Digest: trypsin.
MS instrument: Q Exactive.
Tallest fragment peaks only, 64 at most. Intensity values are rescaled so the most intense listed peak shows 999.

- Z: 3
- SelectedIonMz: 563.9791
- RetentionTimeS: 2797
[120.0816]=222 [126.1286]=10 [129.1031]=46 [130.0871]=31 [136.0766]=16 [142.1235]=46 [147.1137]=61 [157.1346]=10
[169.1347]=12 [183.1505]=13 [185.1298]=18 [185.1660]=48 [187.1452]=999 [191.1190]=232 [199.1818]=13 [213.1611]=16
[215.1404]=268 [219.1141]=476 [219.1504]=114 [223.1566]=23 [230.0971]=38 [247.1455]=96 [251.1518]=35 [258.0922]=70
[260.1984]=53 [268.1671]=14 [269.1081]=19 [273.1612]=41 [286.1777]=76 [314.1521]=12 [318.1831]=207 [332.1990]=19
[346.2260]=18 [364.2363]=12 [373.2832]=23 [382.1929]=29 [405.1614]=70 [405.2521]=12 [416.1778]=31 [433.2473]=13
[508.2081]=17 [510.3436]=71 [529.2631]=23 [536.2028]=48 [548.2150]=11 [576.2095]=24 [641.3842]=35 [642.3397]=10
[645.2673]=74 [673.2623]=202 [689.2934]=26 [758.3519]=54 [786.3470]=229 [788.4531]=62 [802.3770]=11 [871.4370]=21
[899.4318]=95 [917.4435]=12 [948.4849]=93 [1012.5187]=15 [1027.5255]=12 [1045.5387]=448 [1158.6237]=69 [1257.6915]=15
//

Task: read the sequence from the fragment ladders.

The precursor, m/z 563.9791 with charge state 3+, has neutral mass 1688.915 Da.

y ions in order from the C-terminus, measured from water plus a proton (19.018):
y1 147.1137: +128.0959 = K
y2 260.1984: +113.0847 = L/I
y3 373.2832: +113.0848 = L/I
y4 510.3436: +137.0604 = H
y5 641.3842: +131.0406 = M
y6 788.4531: +147.0689 = F
y7 948.4849: +160.0318 = C(+57.02)
y8 1045.5387: +97.0538 = P
y9 1158.6237: +113.0850 = L/I
y10 1257.6915: +99.0678 = V
Gap from the last y ion to MH+: 432.23 = an unresolved gap

In the b series, reading runs from the N-terminus and begins at a proton (1.007):
b2 215.1404: +214.1331 = a gap, perhaps L/I + T
b3 286.1777: +71.0373 = A
b4 433.2473: +147.0696 = F

So far the sequence reads [214.1331]AFVLPC[+57.0215]FMHLLK, with masses in place of the unread parts. I and L are not distinguished.

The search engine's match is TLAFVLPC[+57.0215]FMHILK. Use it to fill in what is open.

Gap 214.1331 -> TL (214.132)
Total: 1688.915 Da calculated, 1688.915 Da from the precursor.

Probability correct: 99%
Annotated peaks: y1 = 147.1137; y2 = 260.1984; y3 = 373.2832; y3^2 = 187.1452; y4 = 510.3436; y5 = 641.3842; y6 = 788.4531; y7 = 948.4849; y8 = 1045.5387; y9 = 1158.6237; y10 = 1257.6915; b2 = 215.1404; b3 = 286.1777; b4 = 433.2473; y1-18 = 129.1031; y1-17 = 130.0871; b3-18 = 268.1671; a4 = 405.2521; internal-LA-28 = 157.1346; internal-LA = 185.1298; internal-VL-28 = 185.1660; internal-AF-28 = 191.1190; internal-VL = 213.1611; internal-AF = 219.1141; internal-FV-28 = 219.1504; internal-HI-28 = 223.1566; internal-PC[+57.0215]-28 = 230.0971; internal-FV = 247.1455; internal-HI = 251.1518; internal-PC[+57.0215] = 258.0922; internal-MH = 269.1081; internal-AFV = 318.1831; internal-LAF = 332.1990; internal-HIL = 364.2363; internal-MHI = 382.1929; internal-PC[+57.0215]F = 405.1614; internal-FMH = 416.1778; internal-FMHI = 529.2631; internal-PC[+57.0215]FM = 536.2028; internal-C[+57.0215]FMH = 576.2095; internal-PC[+57.0215]FMH = 673.2623; internal-PC[+57.0215]FMHI = 786.3470; immonium F = 120.0816